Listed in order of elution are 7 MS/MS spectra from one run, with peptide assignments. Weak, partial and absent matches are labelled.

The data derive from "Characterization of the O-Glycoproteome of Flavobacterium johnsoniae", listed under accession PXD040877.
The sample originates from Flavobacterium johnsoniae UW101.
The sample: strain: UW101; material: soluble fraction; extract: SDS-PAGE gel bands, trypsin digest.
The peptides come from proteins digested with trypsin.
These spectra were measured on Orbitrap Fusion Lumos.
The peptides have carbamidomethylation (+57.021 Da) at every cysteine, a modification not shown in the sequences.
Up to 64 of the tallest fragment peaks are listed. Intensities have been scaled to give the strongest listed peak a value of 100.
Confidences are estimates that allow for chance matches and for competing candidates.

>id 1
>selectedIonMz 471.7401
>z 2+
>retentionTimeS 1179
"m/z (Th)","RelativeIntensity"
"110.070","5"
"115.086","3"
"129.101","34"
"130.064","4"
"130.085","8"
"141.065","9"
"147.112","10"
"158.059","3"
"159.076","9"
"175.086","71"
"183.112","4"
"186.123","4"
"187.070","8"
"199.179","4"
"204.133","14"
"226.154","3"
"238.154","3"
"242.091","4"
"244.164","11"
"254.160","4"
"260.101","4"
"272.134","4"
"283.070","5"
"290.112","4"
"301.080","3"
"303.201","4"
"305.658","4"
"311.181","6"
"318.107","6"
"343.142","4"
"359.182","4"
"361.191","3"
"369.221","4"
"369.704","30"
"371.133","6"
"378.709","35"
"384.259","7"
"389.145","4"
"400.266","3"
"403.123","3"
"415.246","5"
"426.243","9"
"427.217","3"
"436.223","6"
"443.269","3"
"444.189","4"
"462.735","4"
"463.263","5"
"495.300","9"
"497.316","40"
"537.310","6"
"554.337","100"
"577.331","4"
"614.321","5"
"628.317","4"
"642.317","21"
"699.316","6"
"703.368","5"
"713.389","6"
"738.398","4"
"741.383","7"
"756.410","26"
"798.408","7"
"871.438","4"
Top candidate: unidentified

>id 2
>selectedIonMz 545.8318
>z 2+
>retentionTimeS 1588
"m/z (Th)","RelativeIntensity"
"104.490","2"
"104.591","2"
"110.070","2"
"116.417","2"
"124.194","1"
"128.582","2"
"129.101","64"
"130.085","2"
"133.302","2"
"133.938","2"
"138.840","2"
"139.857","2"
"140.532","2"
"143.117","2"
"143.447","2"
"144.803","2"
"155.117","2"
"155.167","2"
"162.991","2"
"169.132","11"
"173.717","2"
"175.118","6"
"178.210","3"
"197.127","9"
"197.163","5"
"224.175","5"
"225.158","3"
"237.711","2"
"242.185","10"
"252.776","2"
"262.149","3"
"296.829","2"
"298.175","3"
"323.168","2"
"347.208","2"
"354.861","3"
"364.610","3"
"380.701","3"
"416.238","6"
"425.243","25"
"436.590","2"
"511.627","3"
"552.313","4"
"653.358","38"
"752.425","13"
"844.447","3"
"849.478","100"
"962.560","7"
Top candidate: unknown

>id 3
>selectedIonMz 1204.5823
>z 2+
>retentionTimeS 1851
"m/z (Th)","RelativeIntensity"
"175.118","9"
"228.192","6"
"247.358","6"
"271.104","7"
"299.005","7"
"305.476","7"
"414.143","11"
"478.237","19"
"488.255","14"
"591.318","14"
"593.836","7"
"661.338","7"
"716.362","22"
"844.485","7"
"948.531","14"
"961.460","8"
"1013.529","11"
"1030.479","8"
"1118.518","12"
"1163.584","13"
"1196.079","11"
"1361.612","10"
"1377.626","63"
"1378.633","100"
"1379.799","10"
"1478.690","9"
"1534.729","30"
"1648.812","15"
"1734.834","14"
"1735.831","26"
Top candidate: no reliable match

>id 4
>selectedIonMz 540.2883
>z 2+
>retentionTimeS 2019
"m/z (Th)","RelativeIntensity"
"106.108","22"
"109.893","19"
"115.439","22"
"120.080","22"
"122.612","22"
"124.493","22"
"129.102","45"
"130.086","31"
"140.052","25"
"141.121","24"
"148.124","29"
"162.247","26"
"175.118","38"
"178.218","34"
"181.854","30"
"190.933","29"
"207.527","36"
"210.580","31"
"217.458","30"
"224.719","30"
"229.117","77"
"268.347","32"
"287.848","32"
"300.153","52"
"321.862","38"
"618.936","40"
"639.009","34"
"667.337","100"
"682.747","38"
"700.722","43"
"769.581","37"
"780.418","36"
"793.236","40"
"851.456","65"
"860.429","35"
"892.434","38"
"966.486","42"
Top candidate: EVAIPFFEK
Est. probability: 0.60
Alternatives: n/a
Interpreted peaks:
120.08 immonium F
129.10 y1-H2O
130.09 y1-NH3
229.12 b2
300.15 b3
667.34 y5
780.42 y6
851.46 y7

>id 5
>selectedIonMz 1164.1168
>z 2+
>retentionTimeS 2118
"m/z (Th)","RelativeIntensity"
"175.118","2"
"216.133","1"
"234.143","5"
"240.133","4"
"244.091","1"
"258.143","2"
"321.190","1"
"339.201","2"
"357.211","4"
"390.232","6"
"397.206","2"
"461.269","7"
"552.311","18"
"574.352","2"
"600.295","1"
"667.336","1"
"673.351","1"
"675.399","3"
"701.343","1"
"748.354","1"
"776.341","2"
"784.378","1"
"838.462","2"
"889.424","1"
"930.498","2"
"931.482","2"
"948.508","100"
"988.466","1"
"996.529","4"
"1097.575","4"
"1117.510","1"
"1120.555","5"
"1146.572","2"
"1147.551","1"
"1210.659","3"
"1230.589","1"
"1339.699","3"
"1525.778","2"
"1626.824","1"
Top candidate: NGHRQYLTQIVIEGITAAGGTK
Est. probability: 0.45
Alternatives: n/a
Interpreted peaks: no ion series assigned

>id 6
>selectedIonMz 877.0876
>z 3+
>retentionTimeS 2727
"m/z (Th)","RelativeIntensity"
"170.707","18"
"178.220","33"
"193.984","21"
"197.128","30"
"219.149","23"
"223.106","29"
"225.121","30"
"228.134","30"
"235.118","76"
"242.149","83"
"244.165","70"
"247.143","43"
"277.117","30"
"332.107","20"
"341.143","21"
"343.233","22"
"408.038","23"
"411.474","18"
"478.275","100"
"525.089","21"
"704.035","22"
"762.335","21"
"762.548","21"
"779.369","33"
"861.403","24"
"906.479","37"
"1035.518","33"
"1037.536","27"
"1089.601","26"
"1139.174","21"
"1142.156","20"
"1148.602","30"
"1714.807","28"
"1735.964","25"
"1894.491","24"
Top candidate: IQLDESVFEM[Oxidation]CLLEWEIPHPK
Est. probability: 0.90
Alternatives: n/a
Interpreted peaks:
225.12 b2-NH3
242.15 b2
244.17 y2
332.11 int. DES
478.28 y4
906.48 y7
1035.52 y8
1148.60 y9

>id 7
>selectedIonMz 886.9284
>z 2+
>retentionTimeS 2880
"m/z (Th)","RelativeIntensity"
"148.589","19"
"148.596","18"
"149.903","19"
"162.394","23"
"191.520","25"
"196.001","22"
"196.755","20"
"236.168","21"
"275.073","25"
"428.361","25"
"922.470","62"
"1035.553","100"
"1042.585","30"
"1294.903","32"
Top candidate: DDFFNVLNNSVVFSR
Est. probability: 0.60
Alternatives: n/a
Interpreted peaks:
922.47 y8
1035.55 y9